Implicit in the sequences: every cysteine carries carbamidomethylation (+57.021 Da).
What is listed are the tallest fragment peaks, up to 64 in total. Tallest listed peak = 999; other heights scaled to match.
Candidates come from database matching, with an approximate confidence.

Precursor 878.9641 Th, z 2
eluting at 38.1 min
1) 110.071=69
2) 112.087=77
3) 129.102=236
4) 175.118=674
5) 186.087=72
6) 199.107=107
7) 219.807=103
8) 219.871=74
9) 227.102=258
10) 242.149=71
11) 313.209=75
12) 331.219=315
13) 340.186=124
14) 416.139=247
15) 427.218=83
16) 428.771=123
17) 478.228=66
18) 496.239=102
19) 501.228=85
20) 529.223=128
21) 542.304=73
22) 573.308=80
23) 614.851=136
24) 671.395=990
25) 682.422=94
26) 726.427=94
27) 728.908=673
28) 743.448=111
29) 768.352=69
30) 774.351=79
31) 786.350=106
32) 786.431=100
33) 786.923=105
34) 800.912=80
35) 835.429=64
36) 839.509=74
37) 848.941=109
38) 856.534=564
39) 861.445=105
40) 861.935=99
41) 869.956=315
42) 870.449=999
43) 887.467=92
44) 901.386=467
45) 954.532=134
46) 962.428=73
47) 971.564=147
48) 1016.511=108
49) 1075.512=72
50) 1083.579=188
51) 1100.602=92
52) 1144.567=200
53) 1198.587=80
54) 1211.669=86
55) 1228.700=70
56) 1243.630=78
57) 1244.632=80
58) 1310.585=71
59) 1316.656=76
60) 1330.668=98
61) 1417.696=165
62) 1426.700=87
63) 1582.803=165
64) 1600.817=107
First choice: ANDDLKEN(+0.98)IAIVERR - confident
PTMs: deamidation on N8
Chemical formula: C73H125N23O27
Monoisotopic mass: 1755.9115 Da
Cleavages seen: 11 of 14
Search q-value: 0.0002
Stretches of unproven order: A1-N2, A10-I11, V12-E13
Peak annotations: 870.45 parent-NH3^2, 671.40 y11^2, 175.12 y1, 728.91 y12^2, 856.53 y7, 901.39 b8, 869.96 parent-H2O^2, 331.22 y2, 416.14 b4, 1083.58 y9-NH3, 1582.80 b14, 971.56 y8, 614.85 y10^2, 954.53 y8-NH3, 529.22 b5, 428.77 y7^2, 743.45 y6, 726.43 y6-NH3, 1100.60 y9, 1426.70 b13, 1211.67 y10-NH3, 501.23 a5, 1198.59 b11, 112.09 R-NH3 immonium, 313.21 y2-H2O, 839.51 y7-NH3, 542.30 y4-NH3, 186.09 b2, 1228.70 y10, 768.35 b7-H2O

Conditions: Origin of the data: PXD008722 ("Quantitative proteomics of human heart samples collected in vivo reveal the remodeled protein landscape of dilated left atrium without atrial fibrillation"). Organism: Homo sapiens. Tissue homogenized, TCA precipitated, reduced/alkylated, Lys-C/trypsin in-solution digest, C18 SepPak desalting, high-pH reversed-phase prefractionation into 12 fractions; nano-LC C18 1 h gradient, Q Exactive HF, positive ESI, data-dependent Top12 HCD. Experimental condition: material: right atrium biopsy; clinical group: mitral valve regurgitation; fraction: 12. enzyme=trypsin. Precursor fragmentation: HCD.